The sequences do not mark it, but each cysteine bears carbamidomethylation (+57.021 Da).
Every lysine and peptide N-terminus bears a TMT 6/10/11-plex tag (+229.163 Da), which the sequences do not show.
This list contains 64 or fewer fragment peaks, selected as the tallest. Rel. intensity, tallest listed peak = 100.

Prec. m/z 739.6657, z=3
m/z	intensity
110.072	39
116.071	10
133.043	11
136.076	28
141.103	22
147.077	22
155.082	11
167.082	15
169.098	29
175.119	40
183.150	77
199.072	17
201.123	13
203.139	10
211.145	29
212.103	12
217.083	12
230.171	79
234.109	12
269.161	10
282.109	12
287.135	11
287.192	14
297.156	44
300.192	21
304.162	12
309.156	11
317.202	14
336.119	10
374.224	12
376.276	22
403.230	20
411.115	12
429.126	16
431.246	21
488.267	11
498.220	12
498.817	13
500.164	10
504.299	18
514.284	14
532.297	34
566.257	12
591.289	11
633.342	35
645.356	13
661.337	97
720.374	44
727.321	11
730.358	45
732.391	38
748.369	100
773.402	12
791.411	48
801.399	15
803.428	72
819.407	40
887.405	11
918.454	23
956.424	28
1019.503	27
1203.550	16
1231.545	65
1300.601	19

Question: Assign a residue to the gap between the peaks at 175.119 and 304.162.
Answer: A residue mass of 129.043, that of glutamate (E), matches the observed gap of 129.043.

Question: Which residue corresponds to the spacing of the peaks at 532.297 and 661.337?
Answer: For a gap of 129.040, the match is glutamate (E), with residue mass 129.043.

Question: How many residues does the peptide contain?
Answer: Residue count: 19.

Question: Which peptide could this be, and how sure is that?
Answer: GSGTESAPS[Phospho]DTDASLEVER
Assignment confidence: probable
Other possibilities: GSGTESAPSDT[Phospho]DASLEVER, unlikely

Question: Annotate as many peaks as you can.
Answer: 141.103 -> int. AP-CO, 169.098 -> int. AP, 175.119 -> y1, 199.072 -> int. ES-H2O, 201.123 -> int. SL, 217.083 -> int. ES, 230.171 -> cleaved tag, 287.135 -> y2-NH3, 287.192 -> b1, 304.162 -> y2, 374.224 -> b2, 403.230 -> y3, 431.246 -> b3, 504.299 -> a4, 514.284 -> b4-H2O, 532.297 -> b4, 633.342 -> a5, 645.356 -> y5, 661.337 -> b5, 720.374 -> a6, 730.358 -> b6-H2O, 732.391 -> y6, 748.369 -> b6, 791.411 -> a7, 801.399 -> b7-H2O, 803.428 -> y7, 819.407 -> b7, 918.454 -> y8, 1019.503 -> y9, 1203.550 -> y11-H3PO4, 1300.601 -> y12-H3PO4

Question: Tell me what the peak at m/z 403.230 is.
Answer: The signal at m/z 403.230 is annotated y3: the last 3 residues (VER), charge 1+.